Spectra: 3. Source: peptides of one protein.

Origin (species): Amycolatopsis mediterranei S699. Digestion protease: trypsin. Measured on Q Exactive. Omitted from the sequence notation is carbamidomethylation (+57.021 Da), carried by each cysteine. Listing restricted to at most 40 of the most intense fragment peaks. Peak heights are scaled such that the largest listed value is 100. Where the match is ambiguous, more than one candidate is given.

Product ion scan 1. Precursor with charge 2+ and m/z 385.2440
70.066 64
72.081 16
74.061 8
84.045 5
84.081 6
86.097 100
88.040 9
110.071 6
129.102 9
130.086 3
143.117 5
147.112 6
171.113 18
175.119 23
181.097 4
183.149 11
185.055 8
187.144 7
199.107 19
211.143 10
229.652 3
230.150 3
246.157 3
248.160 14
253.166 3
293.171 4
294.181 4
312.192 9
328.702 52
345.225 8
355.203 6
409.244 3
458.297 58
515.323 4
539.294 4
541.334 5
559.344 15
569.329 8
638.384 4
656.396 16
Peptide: LPTPITK (0.99)
Ion assignments: 147.112 -> y1 | 248.160 -> y2 | 458.297 -> y4 | 229.652 -> y4++ | 559.344 -> y5 | 656.396 -> y6 | 328.702 -> y6++ | 211.143 -> b2 | 312.192 -> b3 | 409.244 -> b4 | 129.102 -> y1-H2O | 130.086 -> y1-NH3 | 230.150 -> y2-H2O | 541.334 -> y5-H2O | 638.384 -> y6-H2O | 294.181 -> b3-H2O | 183.149 -> a2 | 171.113 -> PT-CO internal | 181.097 -> PT-H2O internal | 199.107 -> PT internal | 70.066 -> immonium P | 74.061 -> immonium T | 84.081 -> immonium K-NH3 | 86.097 -> immonium L/I

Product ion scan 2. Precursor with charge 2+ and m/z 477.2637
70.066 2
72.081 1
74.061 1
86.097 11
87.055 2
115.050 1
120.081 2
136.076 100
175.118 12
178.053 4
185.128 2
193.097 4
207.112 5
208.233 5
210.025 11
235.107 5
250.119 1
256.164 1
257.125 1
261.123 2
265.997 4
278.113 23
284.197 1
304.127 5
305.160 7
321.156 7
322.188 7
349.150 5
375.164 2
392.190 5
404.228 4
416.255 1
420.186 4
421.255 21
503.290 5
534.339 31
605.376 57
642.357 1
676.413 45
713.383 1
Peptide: GGYAAIVFR (0.99)
Ion assignments: 175.118 -> y1 | 322.188 -> y2 | 421.255 -> y3 | 534.339 -> y4 | 605.376 -> y5 | 676.413 -> y6 | 115.050 -> b2 | 278.113 -> b3 | 349.150 -> b4 | 420.186 -> b5 | 305.160 -> y2-NH3 | 404.228 -> y3-NH3 | 87.055 -> a2 | 250.119 -> a3 | 321.156 -> a4 | 392.190 -> a5 | 185.128 -> AI internal | 207.112 -> YA-CO internal | 235.107 -> YA internal | 256.164 -> AAI internal | 284.197 -> AIV internal | 72.081 -> immonium V | 86.097 -> immonium L/I | 120.081 -> immonium F | 136.076 -> immonium Y

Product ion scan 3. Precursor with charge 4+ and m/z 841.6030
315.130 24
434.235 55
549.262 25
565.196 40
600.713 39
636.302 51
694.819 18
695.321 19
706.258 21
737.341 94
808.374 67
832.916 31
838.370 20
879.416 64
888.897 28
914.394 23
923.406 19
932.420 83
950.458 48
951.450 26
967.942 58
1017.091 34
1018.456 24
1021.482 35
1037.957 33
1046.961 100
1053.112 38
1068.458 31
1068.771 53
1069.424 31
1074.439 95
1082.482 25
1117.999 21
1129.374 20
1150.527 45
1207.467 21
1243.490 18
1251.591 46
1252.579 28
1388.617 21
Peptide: AAGDGDDDHAGM[+15.9949]AAGTASTTGEHTEAAAATSDSTAR (0.99)
Ion assignments: 434.235 -> y4 | 549.262 -> y5 | 636.302 -> y6 | 737.341 -> y7 | 808.374 -> y8 | 879.416 -> y9 | 950.458 -> y10 | 1021.482 -> y11 | 1150.527 -> y12 | 1251.591 -> y13 | 1388.617 -> y14 | 694.819 -> y14++ | 838.370 -> y17++ | 888.897 -> y18++ | 932.420 -> y19++ | 967.942 -> y20++ | 1018.456 -> y21++ | 1046.961 -> y22++ | 1082.482 -> y23++ | 1117.999 -> y24++ | 1017.091 -> y32+++ | 1074.439 -> y34+++ | 315.130 -> b4 | 1129.374 -> b12 | 565.196 -> b12++ | 600.713 -> b13++ | 1207.467 -> b26++ | 923.406 -> y19-H2O++ | 1037.957 -> y22-H2O++ | 706.258 -> b16-H2O++ | 695.321 -> y14++ iso1

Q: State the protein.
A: YncI copper-binding domain-containing protein (RAM_00475, A0A9R0NQ68).

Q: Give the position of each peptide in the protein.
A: GGYAAIVFR (43-51), LPTPITK (94-100), AAGDGDDDHAGMAAGTASTTGEHTEAAAATSDSTAR (185-220).

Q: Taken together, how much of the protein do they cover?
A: 20% coverage, from 52 of 255 residues.